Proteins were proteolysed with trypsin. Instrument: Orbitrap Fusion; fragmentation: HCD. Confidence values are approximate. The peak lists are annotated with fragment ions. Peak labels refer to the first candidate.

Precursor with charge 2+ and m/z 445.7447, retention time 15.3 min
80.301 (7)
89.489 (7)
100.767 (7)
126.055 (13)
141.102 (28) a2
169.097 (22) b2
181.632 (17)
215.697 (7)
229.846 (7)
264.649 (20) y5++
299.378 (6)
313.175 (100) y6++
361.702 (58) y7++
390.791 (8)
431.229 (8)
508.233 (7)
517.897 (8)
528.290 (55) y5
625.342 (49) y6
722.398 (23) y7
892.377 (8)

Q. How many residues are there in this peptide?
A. Residues: 9.

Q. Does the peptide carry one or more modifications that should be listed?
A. No reportable modification.

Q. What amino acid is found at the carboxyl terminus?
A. It is arginine (R).

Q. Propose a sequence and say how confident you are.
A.
  PAPPPGAQR (confidence 0.99)

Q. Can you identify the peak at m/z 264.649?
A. The ion y5++ accounts for m/z 264.649: the last 5 residues (PGAQR), charge 2+.

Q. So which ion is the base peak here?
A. m/z 313.175 represents y6++, namely the last 6 residues (PPGAQR), charge 2+.